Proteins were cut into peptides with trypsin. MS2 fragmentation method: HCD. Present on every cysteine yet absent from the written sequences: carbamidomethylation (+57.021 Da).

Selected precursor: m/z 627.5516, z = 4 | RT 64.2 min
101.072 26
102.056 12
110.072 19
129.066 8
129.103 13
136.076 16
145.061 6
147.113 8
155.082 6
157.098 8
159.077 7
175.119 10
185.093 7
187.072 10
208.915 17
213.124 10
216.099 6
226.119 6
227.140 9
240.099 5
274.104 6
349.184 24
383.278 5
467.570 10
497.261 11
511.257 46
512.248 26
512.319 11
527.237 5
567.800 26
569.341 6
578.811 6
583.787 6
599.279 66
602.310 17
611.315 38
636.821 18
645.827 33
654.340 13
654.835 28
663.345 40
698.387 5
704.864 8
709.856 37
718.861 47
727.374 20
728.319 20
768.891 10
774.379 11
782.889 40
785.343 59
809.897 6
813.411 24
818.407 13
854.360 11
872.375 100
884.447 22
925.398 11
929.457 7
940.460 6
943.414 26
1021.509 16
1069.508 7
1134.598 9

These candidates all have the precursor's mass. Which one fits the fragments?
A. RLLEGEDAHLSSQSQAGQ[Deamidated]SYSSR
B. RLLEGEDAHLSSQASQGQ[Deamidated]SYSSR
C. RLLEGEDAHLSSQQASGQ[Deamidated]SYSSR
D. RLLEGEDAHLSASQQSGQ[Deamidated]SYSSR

C, that is, RLLEGEDAHLSSQQASGQ[Deamidated]SYSSR. b and y ions with a match: 19 for A, 19 for B, 23 for C and 19 for D.

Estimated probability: 99%
Identified fragments: 175.12 [y1], 349.18 [y3], 512.25 [y4], 599.28 [y5], 728.32 [y6], 785.34 [y7], 872.38 [y8], 943.41 [y9], 383.28 [b3], 512.32 [b4], 569.34 [b5], 698.39 [b6], 813.41 [b7], 884.45 [b8], 1021.51 [b9], 511.26 [b9++], 1134.60 [b10], 567.80 [b10++], 611.32 [b11++], 654.84 [b12++], 718.86 [b13++], 782.89 [b14++], 818.41 [b15++], 854.36 [y8-H2O], 925.40 [y9-H2O], 527.24 [y10-H2O++], 602.31 [b11-H2O++], 645.83 [b12-H2O++], 709.86 [b13-H2O++], 774.38 [b14-NH3++], 809.90 [b15-NH3++], 145.06 [int SG], 159.08 [int AS], 187.07 [int EG], 216.10 [int SQ], 274.10 [int SGQ[Deamidated]], 101.07 [imm(Q)], 102.06 [imm(E)], 110.07 [imm(H)], 136.08 [imm(Y)]